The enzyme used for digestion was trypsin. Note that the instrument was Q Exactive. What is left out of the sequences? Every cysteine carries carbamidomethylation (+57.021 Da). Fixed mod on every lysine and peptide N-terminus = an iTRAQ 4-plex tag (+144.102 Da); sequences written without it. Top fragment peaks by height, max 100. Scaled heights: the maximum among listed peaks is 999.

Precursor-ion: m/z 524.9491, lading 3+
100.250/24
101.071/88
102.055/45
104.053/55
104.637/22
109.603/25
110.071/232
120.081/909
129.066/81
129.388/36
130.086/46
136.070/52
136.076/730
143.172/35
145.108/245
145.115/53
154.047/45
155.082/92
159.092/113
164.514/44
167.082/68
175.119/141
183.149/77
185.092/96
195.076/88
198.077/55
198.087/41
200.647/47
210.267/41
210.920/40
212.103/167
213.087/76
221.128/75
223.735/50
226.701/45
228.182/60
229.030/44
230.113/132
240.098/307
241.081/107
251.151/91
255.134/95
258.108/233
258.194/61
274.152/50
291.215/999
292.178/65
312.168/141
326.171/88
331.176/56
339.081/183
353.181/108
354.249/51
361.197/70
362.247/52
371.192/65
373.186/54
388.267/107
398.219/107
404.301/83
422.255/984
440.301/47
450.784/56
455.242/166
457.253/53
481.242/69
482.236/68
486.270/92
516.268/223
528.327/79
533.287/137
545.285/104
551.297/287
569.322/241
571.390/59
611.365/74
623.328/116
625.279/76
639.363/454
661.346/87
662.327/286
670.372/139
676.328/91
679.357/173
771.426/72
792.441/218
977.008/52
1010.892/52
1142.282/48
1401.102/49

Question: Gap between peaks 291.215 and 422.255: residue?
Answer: The gap amounts to 131.040; the matching residue is methionine (M) at residue mass 131.040.

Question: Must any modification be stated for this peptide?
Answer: No, there is none to report.

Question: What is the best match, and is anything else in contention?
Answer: FYALYTTFMK, probability 99%

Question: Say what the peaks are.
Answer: imm. M (104.053), imm. F (120.081), imm. Y (136.076), tag ion (145.108), y1 (291.215), b1 (292.178), y2 (422.255), b2 (455.242), y8-17^2+ (551.297), y3 (569.322), a4 (611.365), b4 (639.363), y4 (670.372), y5 (771.426)

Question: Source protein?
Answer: LETM1 domain-containing protein 1 (Letmd1, Q924L1), residues 82 to 91.

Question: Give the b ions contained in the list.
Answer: b1, b2 and b4.